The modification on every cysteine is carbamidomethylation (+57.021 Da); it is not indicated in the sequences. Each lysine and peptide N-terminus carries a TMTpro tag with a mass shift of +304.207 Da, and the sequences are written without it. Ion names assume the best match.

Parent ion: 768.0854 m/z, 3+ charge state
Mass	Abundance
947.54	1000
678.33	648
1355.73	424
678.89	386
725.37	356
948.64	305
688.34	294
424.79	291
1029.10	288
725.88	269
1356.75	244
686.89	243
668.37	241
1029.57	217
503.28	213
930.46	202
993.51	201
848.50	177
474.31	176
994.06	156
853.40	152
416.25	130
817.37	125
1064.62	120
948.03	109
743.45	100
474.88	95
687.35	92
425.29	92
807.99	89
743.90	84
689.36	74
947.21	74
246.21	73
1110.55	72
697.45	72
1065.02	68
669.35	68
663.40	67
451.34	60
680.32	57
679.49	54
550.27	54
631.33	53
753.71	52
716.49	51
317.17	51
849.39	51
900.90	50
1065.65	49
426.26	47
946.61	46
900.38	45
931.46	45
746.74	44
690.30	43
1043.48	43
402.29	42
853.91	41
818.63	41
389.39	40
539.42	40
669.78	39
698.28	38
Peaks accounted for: y(2) 246.21 | y(3) 317.17 | b(6)++ 424.79 | b(7)++ 474.31 | y(4) 503.28 | b(3) 550.27 | y(5) 631.33 | b(4) 663.40 | y(12)++ 678.33 | b(11)++ 686.89 | y(6) 688.34 | y(6) 13C 689.36 | b(12)++ 743.45 | b(13)++ 807.99 | y(7) 817.37 | b(6) 848.50 | b(6) 13C 849.39 | y(8) 930.46 | y(8) 13C 931.46 | b(7) 947.54 | b(16)++ 993.51 | b(17)++ 1029.10 | y(9) 1043.48 | b(18)++ 1064.62 | y(12) 1355.73 | y(12) 13C 1356.75
Assignment: STGLNAVPSQILEGQWAAR, secure
Bonds covered: 13 of 18 | Source protein: Integrin alpha-V (ITGAV, P06756) | Observed mass: 2301.234 Da

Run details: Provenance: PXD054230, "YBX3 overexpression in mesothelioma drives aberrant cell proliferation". The biological source of the sample is Homo sapiens. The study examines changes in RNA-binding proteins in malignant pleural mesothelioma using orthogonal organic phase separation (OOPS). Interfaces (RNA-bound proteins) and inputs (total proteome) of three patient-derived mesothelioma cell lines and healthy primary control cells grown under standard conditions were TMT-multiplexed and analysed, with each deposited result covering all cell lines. The peptides result from digestion with trypsin. Acquisition details: instrument Orbitrap Fusion Lumos, fragmentation CID. MS2 resolution: low (0.5 m/z tolerance).